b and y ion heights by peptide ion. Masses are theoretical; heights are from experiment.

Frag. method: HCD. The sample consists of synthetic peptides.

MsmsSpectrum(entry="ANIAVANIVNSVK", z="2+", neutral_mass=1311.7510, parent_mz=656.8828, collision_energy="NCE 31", peaks=[(147.113, 44, "y1"), (186.087, 100, "b2"), (299.171, 69, "b3"), (370.208, 41, "b4"), (447.256, 18, "y4"), (469.277, 14, "b5"), (546.325, 17, "y5"), (659.409, 9, "y6"), (773.452, 29, "y7"), (844.489, 88, "y8"), (943.557, 59, "y9"), (1014.594, 54, "y10")])

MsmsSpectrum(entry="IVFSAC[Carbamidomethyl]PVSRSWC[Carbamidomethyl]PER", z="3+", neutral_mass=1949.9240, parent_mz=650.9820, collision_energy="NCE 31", peaks=[(175.119, 19, "y1"), (213.160, 22, "b2"), (401.214, 16, "y3"), (447.260, 3, "b4"), (539.248, 3, "y8++"), (637.309, 22, "y10++"), (717.324, 12, "y11++"), (752.843, 15, "y12++"), (796.359, 32, "y13++"), (824.392, 4, "b14++"), (834.356, 2, "y6"), (869.893, 100, "y14++"), (874.449, 3, "b8"), (919.427, 13, "y15++")])

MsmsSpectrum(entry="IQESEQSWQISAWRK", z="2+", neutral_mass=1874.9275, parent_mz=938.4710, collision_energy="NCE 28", peaks=[(242.150, 65, "b2"), (303.214, 23, "y2"), (371.193, 27, "b3"), (458.225, 9, "b4"), (489.293, 20, "y3"), (560.330, 26, "y4"), (587.267, 13, "b5"), (645.341, 5, "y10++"), (647.362, 100, "y5"), (715.326, 12, "b6"), (753.378, 45, "y12++"), (760.446, 46, "y6"), (802.358, 9, "b7"), (817.900, 64, "y13++"), (865.418, 12, "b14++"), (881.929, 51, "y14++"), (888.505, 60, "y7"), (988.437, 11, "b8"), (1074.584, 42, "y8"), (1116.496, 15, "b9"), (1161.616, 68, "y9"), (1229.580, 14, "b10"), (1289.675, 50, "y10"), (1418.718, 18, "y11"), (1505.750, 41, "y12"), (1634.792, 54, "y13")])

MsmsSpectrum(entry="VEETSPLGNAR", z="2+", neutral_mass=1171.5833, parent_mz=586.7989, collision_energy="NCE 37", peaks=[(175.119, 11, "y1"), (229.118, 57, "b2"), (246.156, 4, "y2"), (314.182, 16, "y6++"), (357.698, 2, "y7++"), (358.161, 8, "b3"), (360.199, 3, "y3"), (408.222, 1, "y8++"), (417.220, 24, "y4"), (459.209, 1, "b4"), (530.305, 12, "y5"), (627.357, 100, "y6"), (714.389, 43, "y7"), (815.437, 43, "y8"), (944.480, 49, "y9"), (1073.522, 8, "y10")])

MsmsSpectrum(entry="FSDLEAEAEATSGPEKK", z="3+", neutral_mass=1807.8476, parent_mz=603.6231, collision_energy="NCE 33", peaks=[(147.113, 40, "y1"), (235.108, 65, "b2"), (275.208, 33, "y2"), (323.182, 5, "y6++"), (350.135, 75, "b3"), (373.706, 9, "y7++"), (409.224, 12, "y8++"), (473.746, 11, "y9++"), (501.303, 35, "y4"), (509.264, 26, "y10++"), (558.325, 54, "y5"), (573.786, 15, "y11++"), (609.304, 66, "y12++"), (645.357, 72, "y6"), (663.298, 16, "b6"), (673.825, 54, "y13++"), (730.367, 51, "y14++"), (746.404, 90, "y7"), (787.881, 71, "y15++"), (792.341, 12, "b7"), (817.441, 100, "y8"), (831.397, 91, "y16++"), (863.378, 6, "b8"), (946.484, 69, "y9"), (1017.521, 93, "y10"), (1146.564, 44, "y11"), (1217.601, 49, "y12"), (1346.643, 16, "y13")])